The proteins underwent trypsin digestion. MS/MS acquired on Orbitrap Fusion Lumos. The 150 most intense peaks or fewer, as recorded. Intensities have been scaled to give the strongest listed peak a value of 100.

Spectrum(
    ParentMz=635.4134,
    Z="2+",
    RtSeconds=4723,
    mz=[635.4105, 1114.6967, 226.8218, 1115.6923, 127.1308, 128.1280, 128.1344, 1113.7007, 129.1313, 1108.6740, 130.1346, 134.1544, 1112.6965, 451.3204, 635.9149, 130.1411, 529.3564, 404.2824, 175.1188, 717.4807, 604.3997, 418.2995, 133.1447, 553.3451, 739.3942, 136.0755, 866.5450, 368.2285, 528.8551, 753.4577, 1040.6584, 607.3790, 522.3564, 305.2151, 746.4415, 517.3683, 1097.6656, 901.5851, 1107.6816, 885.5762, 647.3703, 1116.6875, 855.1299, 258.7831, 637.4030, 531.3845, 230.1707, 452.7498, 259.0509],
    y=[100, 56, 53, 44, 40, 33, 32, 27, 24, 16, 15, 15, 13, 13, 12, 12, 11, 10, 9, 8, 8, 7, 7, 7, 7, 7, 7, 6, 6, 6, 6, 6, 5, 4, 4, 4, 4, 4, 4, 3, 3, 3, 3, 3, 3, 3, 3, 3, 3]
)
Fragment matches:
| m/z | ion |
|---|---|
| 175.1188 | y1 |
| 553.3451 | y5 |
| 753.4577 | y7 |
| 866.5450 | y8 |
| 404.2824 | b1 |
| 517.3683 | b2 |
| 604.3997 | b3 |
| 717.4807 | b4 |
| 885.5762 | b6 |
| 368.2285 | y3-NH3 |
| 635.4105 | p²⁺ |
| 305.2151 | intact tag |
| 127.1308 | reporter ion |
| 128.1280 | reporter ion |
| 128.1344 | reporter ion |
| 129.1313 | reporter ion |
| 130.1346 | reporter ion |
| 130.1411 | reporter ion |
| 133.1447 | reporter ion |
| 134.1544 | reporter ion |
| 635.9149 | p²⁺ M+1 |
ID: [TMTpro]-VISLPAPLR
Confidence: 99%
Theoretical neutral mass: 1268.8141 Da | Mass error: -1.5 ppm | Share of listed intensity explained: 53% | Cleavages seen: 6 of 8 | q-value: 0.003 | Measured neutral mass: 1268.812 Da | Order not shown by the fragments: P5-A6, P7-L8